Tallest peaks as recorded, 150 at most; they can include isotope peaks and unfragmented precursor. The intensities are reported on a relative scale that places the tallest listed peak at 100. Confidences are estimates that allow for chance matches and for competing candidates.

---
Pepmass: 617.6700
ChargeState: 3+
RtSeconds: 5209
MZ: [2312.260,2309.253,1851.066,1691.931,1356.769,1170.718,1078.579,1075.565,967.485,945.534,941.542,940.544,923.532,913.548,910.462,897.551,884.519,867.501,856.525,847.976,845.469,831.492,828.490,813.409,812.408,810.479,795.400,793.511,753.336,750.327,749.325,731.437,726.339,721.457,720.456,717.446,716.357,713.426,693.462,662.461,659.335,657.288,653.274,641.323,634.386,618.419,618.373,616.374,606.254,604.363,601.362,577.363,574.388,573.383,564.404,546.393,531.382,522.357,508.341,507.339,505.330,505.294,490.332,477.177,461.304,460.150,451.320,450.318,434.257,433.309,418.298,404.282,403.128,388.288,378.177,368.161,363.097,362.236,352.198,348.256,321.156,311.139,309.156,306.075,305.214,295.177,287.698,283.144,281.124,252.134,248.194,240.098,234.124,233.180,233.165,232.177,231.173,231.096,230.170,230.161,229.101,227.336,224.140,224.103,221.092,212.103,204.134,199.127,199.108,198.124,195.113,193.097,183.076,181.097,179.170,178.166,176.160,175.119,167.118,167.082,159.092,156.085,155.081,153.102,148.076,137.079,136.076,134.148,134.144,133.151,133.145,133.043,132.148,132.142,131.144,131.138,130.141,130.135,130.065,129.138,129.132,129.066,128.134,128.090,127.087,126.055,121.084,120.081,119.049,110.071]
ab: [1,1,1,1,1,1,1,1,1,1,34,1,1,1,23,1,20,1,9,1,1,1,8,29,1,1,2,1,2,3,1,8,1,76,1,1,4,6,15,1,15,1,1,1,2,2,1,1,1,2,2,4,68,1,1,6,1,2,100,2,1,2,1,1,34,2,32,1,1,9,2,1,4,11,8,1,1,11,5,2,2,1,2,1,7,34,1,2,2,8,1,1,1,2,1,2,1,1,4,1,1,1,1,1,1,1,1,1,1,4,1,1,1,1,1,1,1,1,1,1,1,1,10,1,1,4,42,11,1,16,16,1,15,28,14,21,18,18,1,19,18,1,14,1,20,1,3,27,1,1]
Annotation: 451.320 is y1 +K[TMTpro] | 508.341 is y2 +G | 659.335 is y3 +C[Trioxidation] | 716.357 is y4 +G | 813.409 is y5 +P | 910.462 is y6 +P | 967.485 is y7 +G | 362.236 is b1 +[TMTpro]-G | 461.304 is b2 +V | 574.388 is b3 +L | 721.457 is b4 +F | 884.519 is b5 +Y | 941.542 is b6 +G | 490.332 is y2-H2O | 641.323 is y3-H2O | 923.532 is b6-H2O | 433.309 is a2 | 546.393 is a3 | 693.462 is a4 | 856.525 is a5 | 913.548 is a6 | 127.087 is int(GP-CO) | 155.081 is int(GP) | 167.118 is int(PP-CO) | 193.097 is int(YG-CO) | 195.113 is int(PP) | 221.092 is int(YG) | 252.134 is int(GPP) | 283.144 is int(FY-CO) | 306.075 is int(PGC[Trioxidation]) | 309.156 is int(GPPG) | 311.139 is int(FY) | 363.097 is int(PGC[Trioxidation]G) | 368.161 is int(FYG) | 403.128 is int(PPGC[Trioxidation]) | 460.150 is int(PPGC[Trioxidation]G) | 120.081 is immonium F | 136.076 is immonium Y | 305.214 is intact tag | 128.134 is tag reporter | 129.132 is tag reporter | 129.138 is tag reporter | 130.135 is tag reporter | 130.141 is tag reporter | 131.138 is tag reporter | 131.144 is tag reporter | 132.142 is tag reporter | 132.148 is tag reporter | 133.145 is tag reporter | 133.151 is tag reporter | 134.144 is tag reporter | 134.148 is tag reporter | 121.084 is immonium F 13C | 128.090 is int(GP-CO) 13C | 137.079 is immonium Y 13C | 156.085 is int(GP) 13C
Top hit: [TMTpro]-GVLFYGPPGC[Trioxidation]GK[TMTpro]
Confidence: fairly high
Modifications: a TMTpro tag on the N-terminus, trioxidation on C10 and a TMTpro tag on K12; Elemental formula: C72[13C]14H133N15[15N]4O23S; Calculated mass: 1849.9894 Da; Explained intensity: 84%; Backbone bonds with an ion: 11 of 11; Protein match: Transitional endoplasmic reticulum ATPase (Vcp, P46462); Residues: 513-524; Observed mass: 1849.988 Da

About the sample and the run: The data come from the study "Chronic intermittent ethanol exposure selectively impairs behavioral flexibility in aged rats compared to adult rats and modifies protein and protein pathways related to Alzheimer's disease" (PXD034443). The sample is from Rattus norvegicus. Sample conditions: material: hippocampus; time: aged (70 weeks old at start); tmt mix: ethanol gavage and water gavage rats; fraction: 14. The protease here was trypsin. The instrument in this experiment was Q Exactive HF.